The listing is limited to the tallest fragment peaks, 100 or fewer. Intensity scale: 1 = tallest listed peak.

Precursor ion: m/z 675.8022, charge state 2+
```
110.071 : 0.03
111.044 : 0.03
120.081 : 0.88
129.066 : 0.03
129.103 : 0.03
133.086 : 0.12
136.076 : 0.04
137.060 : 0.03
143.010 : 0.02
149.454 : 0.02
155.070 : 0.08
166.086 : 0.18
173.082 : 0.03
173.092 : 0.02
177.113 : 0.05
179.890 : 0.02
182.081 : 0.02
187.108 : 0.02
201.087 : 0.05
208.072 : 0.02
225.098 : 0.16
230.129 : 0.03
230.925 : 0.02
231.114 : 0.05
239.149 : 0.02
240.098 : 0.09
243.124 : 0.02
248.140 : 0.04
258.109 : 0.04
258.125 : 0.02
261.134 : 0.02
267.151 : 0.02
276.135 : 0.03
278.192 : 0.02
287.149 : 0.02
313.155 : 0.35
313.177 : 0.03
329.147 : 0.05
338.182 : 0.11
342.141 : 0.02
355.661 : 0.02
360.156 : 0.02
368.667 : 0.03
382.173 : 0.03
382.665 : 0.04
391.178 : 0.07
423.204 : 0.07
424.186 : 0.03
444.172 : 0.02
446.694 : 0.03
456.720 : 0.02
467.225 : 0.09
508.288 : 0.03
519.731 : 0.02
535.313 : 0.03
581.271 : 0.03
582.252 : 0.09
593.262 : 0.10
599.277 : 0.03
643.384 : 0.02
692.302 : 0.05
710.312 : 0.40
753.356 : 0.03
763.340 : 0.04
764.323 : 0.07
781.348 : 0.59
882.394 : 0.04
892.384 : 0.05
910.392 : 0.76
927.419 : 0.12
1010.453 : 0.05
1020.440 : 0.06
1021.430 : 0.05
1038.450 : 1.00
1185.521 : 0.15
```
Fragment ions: 166.09 is y1 +F; 313.16 is y2 +F; 225.10 is b2 +SH; 338.18 is b3 +I; 467.23 is b4 +E; 582.25 is b5 +D; 710.31 is b6 +Q; 355.66 is b6^2; 781.35 is b7 +A; 391.18 is b7^2; 910.39 is b8 +E; 1038.45 is b9 +Q; 519.73 is b9^2; 1185.52 is b10 +F; 593.26 is b10^2; 423.20 is y3-H2O; 424.19 is y3-NH3; 692.30 is b6-H2O; 763.34 is b7-H2O; 764.32 is b7-NH3; 382.17 is b7-H2O^2; 382.67 is b7-NH3^2; 892.38 is b8-H2O; 446.69 is b8-H2O^2; 1020.44 is b9-H2O; 1021.43 is b9-NH3; 753.36 is a7; 882.39 is a8; 1010.45 is a9; 173.09 is int(AE-CO); 201.09 is int(AE); 240.10 is int(EQ-H2O); 248.14 is int(QF-CO); 258.11 is int(EQ); 276.14 is int(QF); 329.15 is int(QAE); 444.17 is int(EDQA); 110.07 is immonium H; 120.08 is immonium F
Candidate sequences:
  SHIEDQAEQFF, very strong
Modifications: none
Calculated monoisotopic mass: 1349.5888 Da
Precursor error: +0.8 ppm
Share of listed intensity explained: 83%
Backbone bonds with an ion: 9 of 10
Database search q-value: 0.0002
Protein: GPI-anchor transamidase (PIGK, Q92643)
Protein's organism: Homo sapiens
Residues the ladder does not order: S1-H2

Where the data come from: The biological source of the sample is Homo sapiens. The sample: material: primary tumor tissue (colon); clinical group: colorectal adenocarcinoma; extract: HLA class I peptides (W6/32 immunoprecipitation). There was no protease digestion in this experiment. The mass spectrometer used for acquisition was Orbitrap Ascend.